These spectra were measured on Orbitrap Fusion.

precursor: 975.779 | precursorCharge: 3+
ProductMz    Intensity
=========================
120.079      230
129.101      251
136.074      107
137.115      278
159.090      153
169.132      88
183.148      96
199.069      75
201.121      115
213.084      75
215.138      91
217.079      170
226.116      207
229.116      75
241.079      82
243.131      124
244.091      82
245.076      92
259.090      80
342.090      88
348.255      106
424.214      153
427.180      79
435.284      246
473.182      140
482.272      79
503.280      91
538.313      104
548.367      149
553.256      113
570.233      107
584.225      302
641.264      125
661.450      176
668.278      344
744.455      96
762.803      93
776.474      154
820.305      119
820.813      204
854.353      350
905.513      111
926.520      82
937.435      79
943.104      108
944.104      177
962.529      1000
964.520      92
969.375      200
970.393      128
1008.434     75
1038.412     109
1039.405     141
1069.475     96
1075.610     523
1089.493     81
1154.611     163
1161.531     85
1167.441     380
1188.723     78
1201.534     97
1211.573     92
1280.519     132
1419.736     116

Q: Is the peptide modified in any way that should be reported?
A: Yes, this peptide has a heavy SILAC label on R1, phosphorylation on S9, a heavy SILAC label on K24 and a heavy SILAC label on K25.

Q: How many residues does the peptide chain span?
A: 25 residues in total.

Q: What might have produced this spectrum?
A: R(+10.01)AADEDWDS(+79.97)ELEDDLLGEDLLSGK(+8.01)K(+8.01)
Assignment confidence: 99%

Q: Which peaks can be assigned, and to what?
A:
962.529,y9
1075.610,y10
1167.441,b10-H3PO4
854.353,b7
668.278,b6
584.225,b10-H3PO4++
137.115,y1-H2O
435.284,y4
820.813,b14-H3PO4++ M+1
969.375,b8
661.450,y6
217.079,internal DE-CO
776.474,y7
424.214,b4
159.090,W immonium
548.367,y5
1039.405,b9-H3PO4 M+1
473.182,internal LEDD
1280.519,b11-H3PO4
970.393,b8 M+1
243.131,internal EL
820.305,b14-H3PO4++
201.121,internal LS
553.256,b5
905.513,y8
1038.412,b9-H3PO4
943.104,precursor-H3PO4+++
348.255,y3
538.313,y10++
762.803,b13-H3PO4++
245.076,internal DE
215.138,internal EL-CO
1188.723,y11
229.116,internal DL

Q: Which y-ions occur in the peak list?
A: y3, y4, y5, y6, y7, y8, y9, y10 and y11.

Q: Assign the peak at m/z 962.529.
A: That's y9 at m/z 962.529, in other words the last 9 residues (GEDLLSGKK), charge 1+.

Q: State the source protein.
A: RNA-binding protein 33 (RBM33, Q96EV2), residues 33 to 57.